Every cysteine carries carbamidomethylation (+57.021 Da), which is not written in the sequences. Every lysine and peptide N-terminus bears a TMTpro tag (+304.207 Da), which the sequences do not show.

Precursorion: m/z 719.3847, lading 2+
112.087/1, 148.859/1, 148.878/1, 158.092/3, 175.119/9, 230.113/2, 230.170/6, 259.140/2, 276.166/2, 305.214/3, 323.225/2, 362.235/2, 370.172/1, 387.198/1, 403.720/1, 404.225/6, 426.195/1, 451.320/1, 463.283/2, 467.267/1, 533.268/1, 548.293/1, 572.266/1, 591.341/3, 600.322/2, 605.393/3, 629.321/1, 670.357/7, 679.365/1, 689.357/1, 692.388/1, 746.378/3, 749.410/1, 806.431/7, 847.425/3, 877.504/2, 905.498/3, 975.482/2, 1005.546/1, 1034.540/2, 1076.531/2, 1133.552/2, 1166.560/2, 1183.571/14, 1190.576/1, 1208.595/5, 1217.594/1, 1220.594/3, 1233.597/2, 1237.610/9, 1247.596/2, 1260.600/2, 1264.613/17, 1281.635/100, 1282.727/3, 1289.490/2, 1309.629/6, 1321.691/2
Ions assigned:
  175.119 y(1) +R
  276.166 y(2) +T
  404.225 y(3) +Q
  533.268 y(4) +E
  689.357 y(6) +GV
  746.378 y(7) +G
  847.425 y(8) +T
  975.482 y(9) +Q
  1076.531 y(10) +T
  362.235 b(1) +G
  463.283 b(2) +T
  591.341 b(3) +Q
  692.388 b(4) +T
  749.410 b(5) +G
  806.431 b(6) +G
  905.498 b(7) +V
  1034.540 b(8) +E
  158.092 y(1)-NH3
  259.140 y(2)-NH3
  387.198 y(3)-NH3
  877.504 a(7)
  112.087 immonium R-NH3
  305.214 intact tag
First choice: GTQTGGVEQTR
ID confidence: 0.99
Not ruled out: none in contention
PTMs: only the fixed ones
Molecular formula: C52[13C]7H101N17[15N]2O22
Monoisotopic mass: 1436.7544 Da
Matched intensity: 23%
Backbone bonds with an ion: 10 of 10
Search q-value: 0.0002
Precursor neutral mass: 1436.755 Da
Order taken from the database: none

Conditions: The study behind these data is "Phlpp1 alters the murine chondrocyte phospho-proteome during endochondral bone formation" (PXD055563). Sample from Mus musculus. Sample conditions: material: chondrocytes; extract: total protein (unenriched); fraction: 02. The sample was digested using trypsin. Instrument for these spectra: Orbitrap Fusion Lumos.